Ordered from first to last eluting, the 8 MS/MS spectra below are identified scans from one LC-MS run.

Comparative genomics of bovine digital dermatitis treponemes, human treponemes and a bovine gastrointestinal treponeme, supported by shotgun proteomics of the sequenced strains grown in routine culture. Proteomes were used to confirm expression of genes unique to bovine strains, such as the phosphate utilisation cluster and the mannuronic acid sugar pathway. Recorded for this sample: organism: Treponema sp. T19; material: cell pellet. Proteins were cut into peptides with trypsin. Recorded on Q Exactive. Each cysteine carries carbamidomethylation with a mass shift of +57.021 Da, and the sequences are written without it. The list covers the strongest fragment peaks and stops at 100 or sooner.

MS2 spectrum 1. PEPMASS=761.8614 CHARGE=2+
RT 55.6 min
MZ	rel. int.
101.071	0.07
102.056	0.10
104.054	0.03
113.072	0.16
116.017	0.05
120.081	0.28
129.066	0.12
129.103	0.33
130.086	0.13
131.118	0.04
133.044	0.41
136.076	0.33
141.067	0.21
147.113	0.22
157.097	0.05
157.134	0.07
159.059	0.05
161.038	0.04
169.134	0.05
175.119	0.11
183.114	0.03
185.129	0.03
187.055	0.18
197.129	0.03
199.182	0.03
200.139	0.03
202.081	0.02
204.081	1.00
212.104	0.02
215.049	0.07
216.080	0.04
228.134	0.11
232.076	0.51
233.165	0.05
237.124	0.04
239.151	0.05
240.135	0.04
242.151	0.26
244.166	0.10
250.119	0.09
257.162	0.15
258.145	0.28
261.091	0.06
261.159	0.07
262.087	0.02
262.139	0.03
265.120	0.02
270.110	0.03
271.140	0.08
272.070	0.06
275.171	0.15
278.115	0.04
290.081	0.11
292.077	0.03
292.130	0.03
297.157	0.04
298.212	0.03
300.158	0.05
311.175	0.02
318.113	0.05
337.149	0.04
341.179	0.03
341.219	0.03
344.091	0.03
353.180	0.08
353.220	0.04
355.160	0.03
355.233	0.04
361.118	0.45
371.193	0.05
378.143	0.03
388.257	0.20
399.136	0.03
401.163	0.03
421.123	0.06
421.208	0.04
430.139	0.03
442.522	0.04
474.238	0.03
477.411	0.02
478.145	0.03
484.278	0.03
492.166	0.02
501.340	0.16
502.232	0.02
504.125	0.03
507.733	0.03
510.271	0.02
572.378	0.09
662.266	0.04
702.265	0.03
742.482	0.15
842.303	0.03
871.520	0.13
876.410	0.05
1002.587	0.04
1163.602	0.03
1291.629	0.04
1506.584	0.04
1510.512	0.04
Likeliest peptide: CAECMEGLALLQK
Posterior probability: 99%
Modified residues: only the fixed ones; Chemical formula: C62H107N17O21S3; Matched intensity: 60%
Peak labels: y1 = 147.113 | y2 = 275.171 | y3 = 388.257 | y4 = 501.340 | y5 = 572.378 | y7 = 742.482 | y8 = 871.520 | y11 = 1291.629 | b2 = 232.076 | b3 = 361.118 | y1-H2O = 129.103 | y1-NH3 = 130.086 | y2-H2O = 257.162 | y2-NH3 = 258.145 | a1 = 133.044 | a2 = 204.081 | internal LA-CO = 157.134 | internal LA = 185.129 | internal LQ = 242.151 | internal ME = 261.091 | internal EC-CO = 262.087 | internal EC-H2O = 272.070 | internal EC = 290.081 | internal CM = 292.077 | internal LAL = 298.212 | internal EGL = 300.158 | internal MEG = 318.113 | internal LLQ = 355.233 | internal EGLA = 371.193 | internal ECM = 421.123 | internal CMEG = 478.145 | imm Q = 101.071 | imm E = 102.056 | imm M = 104.054

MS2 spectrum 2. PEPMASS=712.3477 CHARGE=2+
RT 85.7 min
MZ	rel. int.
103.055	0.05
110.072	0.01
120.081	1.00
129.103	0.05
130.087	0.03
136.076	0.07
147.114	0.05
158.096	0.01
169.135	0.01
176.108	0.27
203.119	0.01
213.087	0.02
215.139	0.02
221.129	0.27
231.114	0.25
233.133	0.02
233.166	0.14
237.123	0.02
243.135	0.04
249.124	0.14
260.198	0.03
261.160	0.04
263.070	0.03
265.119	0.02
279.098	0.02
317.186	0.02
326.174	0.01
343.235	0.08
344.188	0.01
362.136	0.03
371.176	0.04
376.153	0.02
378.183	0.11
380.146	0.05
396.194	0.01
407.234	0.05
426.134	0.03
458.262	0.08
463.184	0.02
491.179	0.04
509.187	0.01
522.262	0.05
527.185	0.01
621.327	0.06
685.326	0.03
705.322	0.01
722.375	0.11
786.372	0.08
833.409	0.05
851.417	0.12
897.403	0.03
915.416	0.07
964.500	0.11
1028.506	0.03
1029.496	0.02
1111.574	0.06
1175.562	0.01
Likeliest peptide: FTFLETYDM(+15.99)LK
Posterior probability: 99%
Modified residues: oxidation on M9; Chemical formula: C67H98N12O20S; Matched intensity: 85%
Peak labels: y1 = 147.114 | y2 = 260.198 | y3 = 407.234 | y4 = 522.262 | y5 = 685.326 | y6 = 786.372 | y7 = 915.416 | y8 = 1028.506 | y9 = 1175.562 | b2 = 249.124 | b3 = 396.194 | y1-H2O = 129.103 | y1-NH3 = 130.087 | y3-CH4SO = 343.235 | y4-CH4SO = 458.262 | y5-CH4SO = 621.327 | y6-CH4SO = 722.375 | y7-CH4SO = 851.417 | y7-H2O = 897.403 | y8-CH4SO = 964.500 | y9-CH4SO = 1111.574 | b2-H2O = 231.114 | b3-H2O = 378.183 | a2 = 221.129 | internal LE-CO = 215.139 | internal FL-CO = 233.166 | internal TY-CO = 237.123 | internal LE = 243.135 | internal FL = 261.160 | internal DM(+15.99) = 263.070 | internal TY = 265.119 | internal YD = 279.098 | internal TYD-H2O = 362.136 | internal DM(+15.99)L = 376.153 | internal TYD = 380.146 | internal YDM(+15.99) = 426.134 | internal ETYD = 509.187 | internal TYDM(+15.99) = 527.185 | imm F = 120.081 | imm Y = 136.076

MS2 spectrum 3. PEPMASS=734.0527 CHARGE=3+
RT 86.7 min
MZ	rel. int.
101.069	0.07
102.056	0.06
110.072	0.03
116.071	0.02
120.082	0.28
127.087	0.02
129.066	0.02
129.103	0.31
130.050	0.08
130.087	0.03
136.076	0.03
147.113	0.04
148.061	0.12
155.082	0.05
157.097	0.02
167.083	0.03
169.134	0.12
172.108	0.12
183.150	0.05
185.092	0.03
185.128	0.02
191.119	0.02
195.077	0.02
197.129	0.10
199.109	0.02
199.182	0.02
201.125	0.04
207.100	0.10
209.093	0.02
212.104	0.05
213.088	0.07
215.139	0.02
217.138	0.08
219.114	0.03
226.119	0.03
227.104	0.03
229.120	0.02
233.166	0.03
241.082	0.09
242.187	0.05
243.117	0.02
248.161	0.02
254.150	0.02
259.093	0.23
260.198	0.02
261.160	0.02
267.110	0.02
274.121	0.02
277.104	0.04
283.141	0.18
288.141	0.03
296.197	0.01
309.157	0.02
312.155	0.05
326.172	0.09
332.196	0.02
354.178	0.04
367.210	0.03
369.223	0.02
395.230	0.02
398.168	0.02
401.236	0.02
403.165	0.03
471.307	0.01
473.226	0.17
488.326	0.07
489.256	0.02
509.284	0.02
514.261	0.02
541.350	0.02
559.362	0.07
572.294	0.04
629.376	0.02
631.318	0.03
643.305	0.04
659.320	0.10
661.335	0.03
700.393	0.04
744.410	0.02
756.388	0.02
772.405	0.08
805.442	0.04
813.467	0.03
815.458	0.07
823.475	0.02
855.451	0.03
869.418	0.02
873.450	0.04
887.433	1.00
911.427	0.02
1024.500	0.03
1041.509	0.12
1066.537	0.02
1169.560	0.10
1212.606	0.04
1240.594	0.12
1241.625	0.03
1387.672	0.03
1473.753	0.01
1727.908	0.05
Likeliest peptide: MIREEIDPGQAFIKVPVEE
Posterior probability: 99%
Modified residues: none; Chemical formula: C98H158N24O31S; Matched intensity: 65%
Peak labels: y1 = 148.061 | y2 = 277.104 | y4 = 473.226 | y5 = 572.294 | y6 = 700.393 | y7 = 813.467 | b3 = 401.236 | b5 = 659.320 | b6 = 772.405 | b7 = 887.433 | b9 = 1041.509 | b10 = 1169.560 | b11 = 1240.594 | b12 = 1387.672 | b15 = 1727.908 | y1-H2O = 130.050 | y2-H2O = 259.093 | b7-H2O = 869.418 | b15-H2O 2+ = 855.451 | a2 = 217.138 | a6 = 744.410 | a11 = 1212.606 | internal PG-CO = 127.087 | internal PG = 155.082 | internal VP-CO = 169.134 | internal DP-CO = 185.092 | internal AF-CO = 191.119 | internal VP = 197.129 | internal ID-CO = 201.125 | internal DP = 213.088 | internal AF = 219.114 | internal ID = 229.120 | internal FI-CO = 233.166 | internal IK = 242.187 | internal FI = 261.160 | internal PGQ = 283.141 | internal VPV = 296.197 | internal IDP = 326.172 | internal AFI = 332.196 | internal PGQA = 354.178 | internal DPGQ = 398.168 | internal FIKV = 488.326 | imm E = 102.056 | imm F = 120.082

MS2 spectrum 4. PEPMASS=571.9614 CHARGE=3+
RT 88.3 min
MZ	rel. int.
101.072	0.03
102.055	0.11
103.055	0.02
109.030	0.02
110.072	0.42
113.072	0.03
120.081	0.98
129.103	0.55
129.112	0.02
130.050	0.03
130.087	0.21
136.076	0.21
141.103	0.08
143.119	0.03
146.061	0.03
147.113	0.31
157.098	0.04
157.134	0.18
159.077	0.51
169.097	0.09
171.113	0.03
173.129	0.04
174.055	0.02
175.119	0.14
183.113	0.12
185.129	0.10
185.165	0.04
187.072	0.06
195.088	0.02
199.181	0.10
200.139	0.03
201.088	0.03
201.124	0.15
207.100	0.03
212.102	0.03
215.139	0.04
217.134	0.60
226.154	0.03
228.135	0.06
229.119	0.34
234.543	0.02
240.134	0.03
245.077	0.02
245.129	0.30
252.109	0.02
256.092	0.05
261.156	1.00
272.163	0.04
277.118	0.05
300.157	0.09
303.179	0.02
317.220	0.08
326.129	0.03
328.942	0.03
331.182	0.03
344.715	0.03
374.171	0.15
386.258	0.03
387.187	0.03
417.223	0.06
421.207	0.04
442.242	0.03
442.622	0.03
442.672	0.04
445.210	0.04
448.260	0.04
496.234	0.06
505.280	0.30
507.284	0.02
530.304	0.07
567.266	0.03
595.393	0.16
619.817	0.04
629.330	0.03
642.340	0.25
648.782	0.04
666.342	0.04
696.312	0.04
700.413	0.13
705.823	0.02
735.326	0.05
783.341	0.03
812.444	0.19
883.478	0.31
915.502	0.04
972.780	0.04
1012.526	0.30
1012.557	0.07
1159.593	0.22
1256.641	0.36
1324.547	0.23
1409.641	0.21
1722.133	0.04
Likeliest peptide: SALDAPFEAGLHGMGIK
Posterior probability: 99%
Modified residues: none; Chemical formula: C76H120N20O23S; Matched intensity: 66%
Peak labels: y1 = 147.113 | y3 = 317.220 | y4 = 448.260 | y5 = 505.280 | y6 = 642.340 | y8 = 812.444 | y9 = 883.478 | y9 2+ = 442.242 | y10 = 1012.526 | y11 = 1159.593 | y12 = 1256.641 | b2 = 159.077 | b3 = 272.163 | b4 = 387.187 | y1-H2O = 129.103 | y1-NH3 = 130.087 | y12-H2O 2+ = 619.817 | internal AP-CO = 141.103 | internal GL-CO = 143.119 | internal AL-CO = 157.134 | internal AP = 169.097 | internal GL = 171.113 | internal AL = 185.129 | internal DA = 187.072 | internal HG = 195.088 | internal EA = 201.088 | internal LD-CO = 201.124 | internal PF-CO = 217.134 | internal LD = 229.119 | internal PF = 245.129 | internal FE = 277.118 | internal ALD = 300.157 | internal HGM = 326.129 | internal PFE = 374.171 | internal APFE = 445.210 | imm E = 102.055 | imm H = 110.072 | imm F = 120.081

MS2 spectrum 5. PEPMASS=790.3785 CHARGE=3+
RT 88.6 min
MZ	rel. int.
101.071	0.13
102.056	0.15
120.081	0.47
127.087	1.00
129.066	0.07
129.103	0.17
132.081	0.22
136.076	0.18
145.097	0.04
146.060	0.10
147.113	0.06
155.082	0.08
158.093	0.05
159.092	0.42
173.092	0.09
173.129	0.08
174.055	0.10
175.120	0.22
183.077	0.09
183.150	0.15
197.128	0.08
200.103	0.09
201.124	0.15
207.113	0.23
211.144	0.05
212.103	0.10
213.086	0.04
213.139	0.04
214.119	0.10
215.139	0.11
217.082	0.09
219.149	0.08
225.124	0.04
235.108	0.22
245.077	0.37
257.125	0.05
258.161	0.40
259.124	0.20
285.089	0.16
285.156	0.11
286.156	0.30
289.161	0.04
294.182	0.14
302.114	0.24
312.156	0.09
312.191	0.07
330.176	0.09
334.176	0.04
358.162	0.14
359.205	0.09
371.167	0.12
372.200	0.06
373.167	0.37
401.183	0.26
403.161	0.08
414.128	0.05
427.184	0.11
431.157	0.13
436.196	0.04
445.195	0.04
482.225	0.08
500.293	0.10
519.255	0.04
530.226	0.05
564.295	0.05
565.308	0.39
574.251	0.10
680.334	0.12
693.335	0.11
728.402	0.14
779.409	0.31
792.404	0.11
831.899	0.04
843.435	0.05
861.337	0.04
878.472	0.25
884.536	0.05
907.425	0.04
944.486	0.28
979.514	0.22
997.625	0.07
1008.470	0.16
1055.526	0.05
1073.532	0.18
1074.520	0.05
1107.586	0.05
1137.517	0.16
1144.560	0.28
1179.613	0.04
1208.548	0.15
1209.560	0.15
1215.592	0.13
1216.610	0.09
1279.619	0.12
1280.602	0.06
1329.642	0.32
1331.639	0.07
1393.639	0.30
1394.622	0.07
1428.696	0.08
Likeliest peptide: VWDEISFVNAAETDVEKM(+15.99)NR
Posterior probability: 99%
Modified residues: oxidation on M18; Chemical formula: C102H157N27O36S; Matched intensity: 39%
Peak labels: y1 = 175.120 | y2 = 289.161 | y3 = 436.196 | y4 = 564.295 | y5 = 693.335 | y6 = 792.404 | y7 = 907.425 | y8 = 1008.470 | y9 = 1137.517 | y10 = 1208.548 | y11 = 1279.619 | y12 = 1393.639 | b2 = 286.156 | b3 = 401.183 | b4 = 530.226 | y1-NH3 = 158.093 | y3-CH4SO = 372.200 | y4-CH4SO = 500.293 | y6-CH4SO = 728.402 | y7-CH4SO = 843.435 | y8-CH4SO = 944.486 | y10-CH4SO = 1144.560 | y12-CH4SO = 1329.642 | b11-NH3 = 1215.592 | a2 = 258.161 | internal NAA = 257.125 | internal VNA = 285.156 | internal SFV = 334.176 | internal DEI = 358.162 | internal WDE = 431.157 | internal DEIS = 445.195 | imm E = 102.056 | imm F = 120.081 | imm W = 159.092 | y10 M+1 = 1209.560

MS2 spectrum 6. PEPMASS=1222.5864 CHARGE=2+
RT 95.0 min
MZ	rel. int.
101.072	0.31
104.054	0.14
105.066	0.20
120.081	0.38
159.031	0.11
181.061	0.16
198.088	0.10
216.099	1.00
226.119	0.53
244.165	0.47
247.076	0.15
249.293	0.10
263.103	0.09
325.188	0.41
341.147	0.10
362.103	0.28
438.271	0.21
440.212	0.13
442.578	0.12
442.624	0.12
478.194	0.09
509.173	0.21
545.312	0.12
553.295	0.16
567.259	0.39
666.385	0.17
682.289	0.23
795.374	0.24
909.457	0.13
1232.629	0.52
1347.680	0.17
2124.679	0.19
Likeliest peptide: SQFDMDLFLDPQVIIDCYPK
Posterior probability: 90%
Modified residues: only the fixed ones; Chemical formula: C111H166N24O34S2; Matched intensity: 83%
Peak labels: y2 = 244.165 | y4 = 567.259 | y5 = 682.289 | y6 = 795.374 | y10 = 1232.629 | y11 = 1347.680 | b2 = 216.099 | b4 = 478.194 | y15-H2O 2+ = 909.457 | b2-H2O = 198.088 | internal PQ = 226.119 | internal DM = 247.076 | internal FD = 263.103 | internal PQV = 325.188 | internal DPQ = 341.147 | internal DMD = 362.103 | internal PQVI = 438.271 | internal DPQV = 440.212 | internal FDMD = 509.173 | internal PQVIID = 666.385 | imm Q = 101.072 | imm M = 104.054 | imm F = 120.081

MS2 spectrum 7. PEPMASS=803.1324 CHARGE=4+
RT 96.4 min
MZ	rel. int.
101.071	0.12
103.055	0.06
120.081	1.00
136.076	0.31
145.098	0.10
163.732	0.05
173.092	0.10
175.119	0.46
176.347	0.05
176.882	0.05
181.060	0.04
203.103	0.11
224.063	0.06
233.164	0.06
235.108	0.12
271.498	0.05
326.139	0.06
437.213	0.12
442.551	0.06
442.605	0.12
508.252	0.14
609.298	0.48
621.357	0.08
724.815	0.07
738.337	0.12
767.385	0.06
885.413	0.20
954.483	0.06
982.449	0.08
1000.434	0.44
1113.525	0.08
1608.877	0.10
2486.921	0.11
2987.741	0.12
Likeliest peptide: ATFGQATYLIQTALNDGSDELDFETAFDR
Posterior probability: 90%
Modified residues: none; Chemical formula: C141H209N35O51; Matched intensity: 70%
Peak labels: y1 = 175.119 | y3 = 437.213 | y4 = 508.252 | y5 = 609.298 | y6 = 738.337 | y7 = 885.413 | y8 = 1000.434 | y9 = 1113.525 | b2 = 173.092 | a2 = 145.098 | imm Q = 101.071 | imm F = 120.081 | imm Y = 136.076

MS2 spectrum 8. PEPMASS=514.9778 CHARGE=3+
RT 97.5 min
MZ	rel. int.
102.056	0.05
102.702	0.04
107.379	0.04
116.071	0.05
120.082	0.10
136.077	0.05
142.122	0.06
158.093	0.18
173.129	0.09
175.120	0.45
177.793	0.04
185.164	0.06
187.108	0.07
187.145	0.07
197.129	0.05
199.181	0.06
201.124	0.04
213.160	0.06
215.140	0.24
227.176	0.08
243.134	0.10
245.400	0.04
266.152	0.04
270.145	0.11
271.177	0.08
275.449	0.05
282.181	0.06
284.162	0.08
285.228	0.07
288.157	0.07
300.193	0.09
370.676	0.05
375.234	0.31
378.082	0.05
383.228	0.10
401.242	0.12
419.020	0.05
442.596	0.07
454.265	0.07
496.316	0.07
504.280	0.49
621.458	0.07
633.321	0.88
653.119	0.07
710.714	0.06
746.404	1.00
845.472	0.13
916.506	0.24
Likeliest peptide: ITSVLLAVLEESLR
Posterior probability: 99%
Modified residues: none; Chemical formula: C69H123N17O22; Matched intensity: 83%
Peak labels: y1 = 175.120 | y3 = 375.234 | y4 = 504.280 | y5 = 633.321 | y6 = 746.404 | y7 = 845.472 | y8 = 916.506 | b2 = 215.140 | b4 = 401.242 | y1-NH3 = 158.093 | y2-NH3 = 271.177 | b2-H2O = 197.129 | b3-H2O = 284.162 | b4-H2O = 383.228 | b5-H2O = 496.316 | a2 = 187.145 | internal SL-CO = 173.129 | internal VL-CO = 185.164 | internal SV = 187.108 | internal LL-CO = 199.181 | internal SL = 201.124 | internal VL = 213.160 | internal LL = 227.176 | internal LE = 243.134 | internal TSV-H2O = 270.145 | internal SVL-H2O = 282.181 | internal TSV = 288.157 | internal SVL = 300.193 | imm E = 102.056